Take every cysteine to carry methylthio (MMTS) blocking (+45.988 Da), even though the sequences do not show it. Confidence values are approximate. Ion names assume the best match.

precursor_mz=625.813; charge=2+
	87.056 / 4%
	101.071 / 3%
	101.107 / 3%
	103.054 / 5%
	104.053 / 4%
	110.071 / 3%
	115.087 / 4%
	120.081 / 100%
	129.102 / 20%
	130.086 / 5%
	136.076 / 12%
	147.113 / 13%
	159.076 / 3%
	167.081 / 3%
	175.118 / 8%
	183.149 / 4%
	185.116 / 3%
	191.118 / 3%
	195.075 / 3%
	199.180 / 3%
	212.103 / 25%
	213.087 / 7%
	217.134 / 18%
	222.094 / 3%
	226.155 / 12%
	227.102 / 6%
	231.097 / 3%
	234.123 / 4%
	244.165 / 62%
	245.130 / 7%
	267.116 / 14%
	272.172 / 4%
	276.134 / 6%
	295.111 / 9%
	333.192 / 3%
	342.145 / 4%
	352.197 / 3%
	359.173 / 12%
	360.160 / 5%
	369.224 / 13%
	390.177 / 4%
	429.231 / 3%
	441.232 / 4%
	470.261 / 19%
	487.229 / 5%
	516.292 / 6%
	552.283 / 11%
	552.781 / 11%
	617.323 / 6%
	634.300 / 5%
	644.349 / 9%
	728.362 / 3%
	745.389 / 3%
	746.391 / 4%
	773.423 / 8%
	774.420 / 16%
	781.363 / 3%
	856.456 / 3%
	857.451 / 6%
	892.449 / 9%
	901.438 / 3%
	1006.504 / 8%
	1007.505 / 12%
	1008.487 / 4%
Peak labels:
| m/z | ion |
|---|---|
| 147.11 | y1 +K |
| 244.17 | y2 +P |
| 470.26 | y4 +PE |
| 617.32 | y5 +F |
| 745.39 | y6 +Q |
| 892.45 | y7 +F |
| 1006.50 | y8 +N |
| 552.28 | y9++ +P |
| 245.13 | b2 +FP |
| 359.17 | b3 +N |
| 634.30 | b5 +FQ |
| 781.36 | b6 +F |
| 129.10 | y1-H2O |
| 130.09 | y1-NH3 |
| 226.16 | y2-H2O |
| 728.36 | y6-NH3 |
| 342.15 | b3-NH3 |
| 217.13 | a2 |
| 212.10 | internal PN |
| 227.10 | internal PE |
| 276.13 | internal FQ |
| 390.18 | internal NFQ |
| 487.23 | internal PNFQ |
| 87.06 | imm(N) |
| 101.07 | imm(Q) |
| 101.11 | imm(K) |
| 120.08 | imm(F) |
| 552.78 | y9++ 13C |
Interpretation: FPNFQFPEPK (high, 99%)
Modified residues: none
Elemental formula: C62H83N13O15
Monoisotopic mass: 1249.6132 Da
Explained intensity: 65%
Cleavages seen: 8 of 9
Taxon: Diaphorina citri
Measured neutral mass: 1249.611 Da
Order taken from the database: P7-E8

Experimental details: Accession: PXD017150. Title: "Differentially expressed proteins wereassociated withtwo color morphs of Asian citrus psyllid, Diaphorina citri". Species of origin: Diaphorina citri. The study compares protein profiles of blue and non-blue (gray and yellow) color morphs of the Asian citrus psyllid, which differ in flight capacity and in how efficiently they transmit the Huanglongbing-associated bacterium. It also asks how infection with that bacterium changes the abundance of immunity-related proteins in each morph. The protease used was trypsin. Analysis was carried out on Q Exactive.